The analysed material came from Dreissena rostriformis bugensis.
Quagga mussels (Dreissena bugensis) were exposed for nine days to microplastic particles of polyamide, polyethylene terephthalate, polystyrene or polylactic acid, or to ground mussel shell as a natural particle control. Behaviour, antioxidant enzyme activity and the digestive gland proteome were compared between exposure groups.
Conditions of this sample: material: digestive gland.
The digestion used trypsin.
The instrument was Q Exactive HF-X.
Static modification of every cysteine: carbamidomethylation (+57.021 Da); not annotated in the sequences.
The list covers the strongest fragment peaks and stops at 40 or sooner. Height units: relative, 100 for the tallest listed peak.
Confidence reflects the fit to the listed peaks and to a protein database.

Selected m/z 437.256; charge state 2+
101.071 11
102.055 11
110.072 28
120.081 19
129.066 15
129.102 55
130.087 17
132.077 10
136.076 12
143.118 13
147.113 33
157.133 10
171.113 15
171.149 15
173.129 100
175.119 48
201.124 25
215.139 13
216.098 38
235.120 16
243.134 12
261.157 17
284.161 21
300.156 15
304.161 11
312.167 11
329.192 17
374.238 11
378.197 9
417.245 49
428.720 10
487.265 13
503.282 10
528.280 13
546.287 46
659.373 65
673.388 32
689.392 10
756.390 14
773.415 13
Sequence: TVAVELNK [fair, 65%]; or TIDGILNK [speculative, 35%]
Measured neutral mass: 872.497 Da
Fragment matches (top candidate): a2 at 173.129; y1-18 at 129.102; y1 at 147.113; y6 at 673.388; b2 at 201.124; y2 at 261.157; y1-17 at 130.087; internal AVE at 300.156; y3 at 374.238; imm E at 102.055; y4 at 503.282